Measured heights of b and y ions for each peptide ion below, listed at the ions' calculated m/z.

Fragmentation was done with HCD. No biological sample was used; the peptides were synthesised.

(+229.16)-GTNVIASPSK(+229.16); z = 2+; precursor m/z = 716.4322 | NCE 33
'287.192','14.0' (b1)
'376.276','31.0' (y1)
'388.239','16.0' (b2)
'463.308','4.0' (y2)
'502.282','35.0' (b3)
'560.361','100.0' (y3)
'601.351','79.0' (b4)
'647.393','72.0' (y4)
'714.435','80.0' (b5)
'718.430','93.0' (y5)
'785.472','56.0' (b6)
'831.514','61.0' (y6)
'872.504','51.0' (b7)
'930.582','10.0' (y7)
'1044.625','9.0' (y8)
'1056.589','4.0' (b9)
'1145.673','5.0' (y9)

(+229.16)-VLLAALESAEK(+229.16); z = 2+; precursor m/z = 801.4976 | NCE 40
'329.239','100.0' (b1)
'376.276','49.0' (y1)
'442.323','71.0' (b2)
'505.318','16.0' (y2)
'555.407','51.0' (b3)
'576.355','14.0' (y3)
'626.444','41.0' (b4)
'663.387','24.0' (y4)
'697.481','32.0' (b5)
'792.430','9.0' (y5)
'810.565','11.0' (b6)
'905.514','11.0' (y6)
'976.551','8.0' (y7)
'1047.588','9.0' (y8)

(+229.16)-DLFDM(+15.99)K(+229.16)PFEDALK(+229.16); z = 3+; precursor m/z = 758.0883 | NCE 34
'345.197','46.1' (b1)
'376.276','38.5' (y1)
'458.281','23.1' (b2)
'489.360','15.4' (y2)
'560.397','76.9' (y3)
'605.350','15.4' (b3)
'612.839','30.8' (b6++)
'675.424','23.1' (y4)
'703.426','23.1' (y8++)
'720.377','100.0' (b4)
'776.944','46.1' (y9++)
'799.420','7.7' (b9++)
'804.466','15.4' (y5)
'856.934','23.1' (b10++)
'964.534','7.7' (y12++)
'1048.588','38.5' (y7)

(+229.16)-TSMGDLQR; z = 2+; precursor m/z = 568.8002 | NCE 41
'175.119','59.0' (y1)
'303.178','5.0' (y2)
'331.218','11.0' (b1)
'416.262','61.0' (y3)
'418.250','13.0' (b2)
'531.289','4.0' (y4)
'549.290','8.0' (b3)
'588.310','5.0' (y5)
'606.312','11.0' (b4)
'719.350','5.0' (y6)
'721.339','100.0' (b5)
'806.383','12.0' (y7)
'834.423','11.0' (b6)

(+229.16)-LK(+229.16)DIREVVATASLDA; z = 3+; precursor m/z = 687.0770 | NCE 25
'205.082','52.2' (y2)
'318.166','13.0' (y3)
'405.198','4.3' (y4)
'408.273','43.5' (b3++)
'656.921','4.3' (b7++)
'706.456','13.0' (b8++)
'741.974','13.0' (b9++)
'792.498','17.4' (b10++)
'828.016','39.1' (b11++)
'871.532','100.0' (b12++)
'928.074','39.1' (b13++)
'985.588','8.7' (b14++)
'1244.684','8.7' (y12)

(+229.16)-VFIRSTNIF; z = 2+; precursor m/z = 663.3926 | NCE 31
'166.086','13.0' (y1)
'279.170','11.0' (y2)
'329.239','47.0' (b1)
'373.250','19.0' (b4++)
'416.766','9.0' (b5++)
'467.290','6.0' (b6++)
'476.307','31.0' (b2)
'524.311','94.0' (b7++)
'580.853','100.0' (b8++)
'589.391','32.0' (b3)
'737.394','10.0' (y6)
'745.492','4.0' (b4)
'850.478','18.0' (y7)
'933.572','2.0' (b6)
'997.547','88.0' (y8)
'1047.615','17.0' (b7)
'1160.699','3.0' (b8)

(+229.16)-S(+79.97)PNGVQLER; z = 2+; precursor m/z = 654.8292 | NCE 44
'175.119','100.0' (y1)
'304.162','10.0' (y2)
'397.169','28.0' (b1)
'417.246','11.0' (y3)
'545.304','10.0' (y4)
'608.264','4.0' (b3)
'644.373','4.0' (y5)
'665.286','9.0' (b4)
'701.394','14.0' (y6)
'764.354','5.0' (b5)
'815.437','11.0' (y7)
'892.413','2.0' (b6)
'912.490','37.0' (y8)

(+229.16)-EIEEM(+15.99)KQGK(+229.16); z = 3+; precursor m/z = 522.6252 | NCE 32
'281.182','7.0' (y3++)
'345.229','23.0' (y4++)
'359.213','5.0' (b1)
'376.276','25.0' (y1)
'418.747','17.0' (y5++)
'433.297','100.0' (y2)
'472.297','10.0' (b2)
'483.268','3.0' (y6++)
'503.260','4.0' (b6++)
'561.356','88.0' (y3)
'567.289','14.0' (b7++)
'601.339','24.0' (b3)
'689.451','10.0' (y4)
'730.382','44.0' (b4)
'877.417','22.0' (b5)
'1005.512','8.0' (b6)

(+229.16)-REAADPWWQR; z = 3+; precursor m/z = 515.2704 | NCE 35
'175.119','5.0' (y1)
'258.161','2.0' (b2++)
'293.679','1.0' (b3++)
'303.178','2.0' (y2)
'329.198','2.0' (b4++)
'386.711','100.0' (b5++)
'435.238','3.0' (b6++)
'489.257','6.0' (y3)
'528.277','4.0' (b7++)
'621.317','1.0' (b8++)
'675.336','3.0' (y4)
'772.389','32.0' (y5)

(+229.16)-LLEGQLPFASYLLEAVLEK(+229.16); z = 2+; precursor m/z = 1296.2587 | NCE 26
'343.254','19.0' (b1)
'376.276','31.0' (y1)
'456.338','19.0' (b2)
'505.318','14.0' (y2)
'585.381','25.0' (b3)
'618.402','23.0' (y3)
'642.402','8.0' (b4)
'717.471','13.0' (y4)
'770.461','47.0' (b5)
'788.508','21.0' (y5)
'854.990','2.0' (y13++)
'883.545','100.0' (b6)
'911.532','2.0' (y14++)
'917.551','14.0' (y6)
'980.598','15.0' (b7)
'1030.635','12.0' (y7)
'1127.666','8.0' (b8)
'1143.719','9.0' (y8)
'1198.703','14.0' (b9)
'1285.735','7.0' (b10)
'1306.782','20.0' (y9)
'1393.814','15.0' (y10)
'1448.799','6.0' (b11)
'1464.851','7.0' (y11)
'1561.883','7.0' (b12)
'1611.920','3.0' (y12)
'1674.967','5.0' (b13)
'1708.972','63.0' (y13)
'1804.009','6.0' (b14)
'1822.056','8.0' (y14)
'1875.047','5.0' (b15)
'1950.115','2.0' (y15)
'1974.115','4.0' (b16)

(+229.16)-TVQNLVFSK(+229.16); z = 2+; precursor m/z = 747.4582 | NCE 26
'331.218','66.7' (b1)
'376.276','33.3' (y1)
'430.286','66.7' (b2)
'463.308','66.7' (y2)
'558.345','50.0' (b3)
'610.376','100.0' (y3)
'672.388','50.0' (b4)
'709.445','83.3' (y4)
'785.472','66.7' (b5)
'822.529','16.7' (y5)
'884.540','83.3' (b6)
'936.572','50.0' (y6)
'1031.609','33.3' (b7)
'1064.630','50.0' (y7)
'1118.641','16.7' (b8)
'1163.699','50.0' (y8)

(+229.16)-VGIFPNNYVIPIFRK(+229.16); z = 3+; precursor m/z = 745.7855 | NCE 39
'329.239','39.0' (b1)
'340.226','3.0' (y3++)
'376.276','36.0' (y1)
'386.260','44.0' (b2)
'445.295','35.0' (y5++)
'499.344','71.0' (b3)
'501.837','13.0' (y6++)
'551.371','5.0' (y7++)
'632.903','5.0' (y8++)
'646.413','100.0' (b4)
'679.445','4.0' (y3)
'689.924','3.0' (y9++)
'746.945','4.0' (y10++)
'792.529','3.0' (y4)
'795.472','37.0' (y11++)
'857.508','13.0' (b6)
'869.006','15.0' (y12++)
'889.582','59.0' (y5)
'925.548','1.0' (y13++)
'930.540','1.0' (b14++)
'954.059','7.0' (y14++)
'971.551','22.0' (b7)
'1002.666','18.0' (y6)
'1101.735','11.0' (y7)
'1134.615','8.0' (b8)
'1233.683','5.0' (b9)
'1264.798','4.0' (y8)
'1346.767','2.0' (b10)
'1378.841','2.0' (y9)
'1492.884','1.0' (y10)
'1589.937','2.0' (y11)